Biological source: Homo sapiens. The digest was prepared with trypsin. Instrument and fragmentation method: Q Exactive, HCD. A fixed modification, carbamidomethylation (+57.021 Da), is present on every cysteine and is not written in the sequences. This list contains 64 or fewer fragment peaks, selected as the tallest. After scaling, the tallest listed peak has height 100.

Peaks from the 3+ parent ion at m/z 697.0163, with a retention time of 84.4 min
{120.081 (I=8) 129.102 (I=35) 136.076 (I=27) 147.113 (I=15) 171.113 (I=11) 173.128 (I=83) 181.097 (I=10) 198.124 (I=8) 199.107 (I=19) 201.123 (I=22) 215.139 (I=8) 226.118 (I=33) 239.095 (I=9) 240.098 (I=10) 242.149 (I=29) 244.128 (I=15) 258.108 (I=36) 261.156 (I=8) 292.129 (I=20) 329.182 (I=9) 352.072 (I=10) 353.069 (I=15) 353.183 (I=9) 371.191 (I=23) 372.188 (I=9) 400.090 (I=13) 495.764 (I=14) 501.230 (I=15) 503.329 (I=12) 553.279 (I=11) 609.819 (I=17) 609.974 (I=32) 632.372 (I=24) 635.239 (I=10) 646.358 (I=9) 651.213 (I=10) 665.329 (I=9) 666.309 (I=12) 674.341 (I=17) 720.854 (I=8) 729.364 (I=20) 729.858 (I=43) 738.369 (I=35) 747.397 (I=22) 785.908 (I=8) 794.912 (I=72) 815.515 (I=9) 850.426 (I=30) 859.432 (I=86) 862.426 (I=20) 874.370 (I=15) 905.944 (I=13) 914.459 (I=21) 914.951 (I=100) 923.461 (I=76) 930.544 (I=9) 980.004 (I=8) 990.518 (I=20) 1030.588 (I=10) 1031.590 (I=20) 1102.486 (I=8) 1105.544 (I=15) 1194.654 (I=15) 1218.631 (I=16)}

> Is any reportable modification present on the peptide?
Yes, this peptide carries carbamylation on the N-terminus.

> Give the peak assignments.
y1-18 = 129.102; y1 = 147.113; int. SL-28 = 173.128; int. SL = 201.123; b2-18 = 226.118; int. QE-18 = 240.098; int. IQ = 242.149; b2 = 244.128; int. QE = 258.108; int. IQE-18 = 353.183; int. IQE = 371.191; b3 = 372.188; y8(2+) = 495.764; b4 = 501.230; y4 = 503.329; y9(2+) = 553.279; y10(2+) = 609.819; y5 = 632.372; y11-18(2+) = 665.329; y11(2+) = 674.341; y12-18(2+) = 729.364; y12-17(2+) = 729.858; y12(2+) = 738.369; y6 = 747.397; y13-18(2+) = 785.908; y13(2+) = 794.912; y14-18(2+) = 850.426; y14(2+) = 859.432; y7 = 862.426; y15-18(2+) = 914.459; y15-17(2+) = 914.951; y15(2+) = 923.461; y16(2+) = 980.004; y8 = 990.518; y9 = 1105.544; y10 = 1218.631

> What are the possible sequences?
[Carbamyl]-SIQEIQELDKDDESLRK (confidence 85%)